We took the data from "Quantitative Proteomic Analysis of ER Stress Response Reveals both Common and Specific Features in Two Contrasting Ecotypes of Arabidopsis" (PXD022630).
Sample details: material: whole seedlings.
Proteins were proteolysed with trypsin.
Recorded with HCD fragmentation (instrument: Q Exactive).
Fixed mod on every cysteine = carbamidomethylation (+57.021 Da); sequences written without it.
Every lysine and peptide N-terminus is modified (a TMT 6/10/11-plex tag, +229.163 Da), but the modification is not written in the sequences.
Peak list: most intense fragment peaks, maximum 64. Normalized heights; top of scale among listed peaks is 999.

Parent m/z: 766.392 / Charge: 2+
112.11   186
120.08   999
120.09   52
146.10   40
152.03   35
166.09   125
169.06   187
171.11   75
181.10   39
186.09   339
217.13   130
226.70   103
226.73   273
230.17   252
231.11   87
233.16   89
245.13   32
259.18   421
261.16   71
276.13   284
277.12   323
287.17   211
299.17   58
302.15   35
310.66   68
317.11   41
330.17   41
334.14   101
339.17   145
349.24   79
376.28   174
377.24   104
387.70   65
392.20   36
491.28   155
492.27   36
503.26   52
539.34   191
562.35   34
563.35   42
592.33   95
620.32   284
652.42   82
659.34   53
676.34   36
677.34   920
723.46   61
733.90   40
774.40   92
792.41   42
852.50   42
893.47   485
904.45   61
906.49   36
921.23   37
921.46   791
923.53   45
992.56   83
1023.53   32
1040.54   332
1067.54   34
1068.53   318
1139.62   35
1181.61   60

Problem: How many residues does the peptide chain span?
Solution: It contains 11 residues.

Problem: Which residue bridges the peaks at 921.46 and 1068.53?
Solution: Here the gap is 147.07, a match for phenylalanine (F) with its residue mass of 147.07.

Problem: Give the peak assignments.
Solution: 166.09 y1 | 377.24 b1 | 491.28 b2 | 620.32 b3 | 677.34 b4 | 774.40 b5 | 921.46 b6 | 1068.53 b7 | 1181.61 b8 | 276.13 y2-H2O | 277.12 y2-NH3 | 334.14 y3-NH3 | 904.45 b6-NH3 | 349.24 a1 | 592.33 a3 | 893.47 a6 | 1040.54 a7 | 171.11 int. LG | 186.09 int. GQ | 217.13 int. PF-CO | 233.16 int. FL-CO | 245.13 int. PF | 261.16 int. FL | 299.17 int. LGQ | 302.15 int. GPF | 392.20 int. PFF | 120.08 imm. F | 230.17 whole tag

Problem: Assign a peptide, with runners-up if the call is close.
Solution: FNEGPFFLGQF
Conf.: confident